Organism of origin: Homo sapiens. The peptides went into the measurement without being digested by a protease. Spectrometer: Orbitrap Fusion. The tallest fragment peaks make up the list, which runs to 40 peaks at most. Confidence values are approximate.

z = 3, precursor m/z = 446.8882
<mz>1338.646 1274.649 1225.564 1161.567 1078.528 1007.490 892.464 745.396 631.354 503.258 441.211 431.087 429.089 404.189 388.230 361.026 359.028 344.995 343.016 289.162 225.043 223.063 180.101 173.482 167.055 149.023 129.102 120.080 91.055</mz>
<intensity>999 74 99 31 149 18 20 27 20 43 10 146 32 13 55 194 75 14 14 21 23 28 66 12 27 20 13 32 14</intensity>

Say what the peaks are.
120.08: immonium F
388.23: y3
441.21: precursor-NH3^3
503.26: y4
631.35: y5
745.40: y6
892.46: y7
1007.49: y8
1078.53: y9
1161.57: y10-CH4SO
1225.56: y10
1338.65: precursor

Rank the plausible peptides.
1. LM[+15.9949]ADFNKDNRV - 99%

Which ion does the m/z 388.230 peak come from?
m/z 388.230 is due to y3, that is, the last 3 residues (NRV), charge 1+.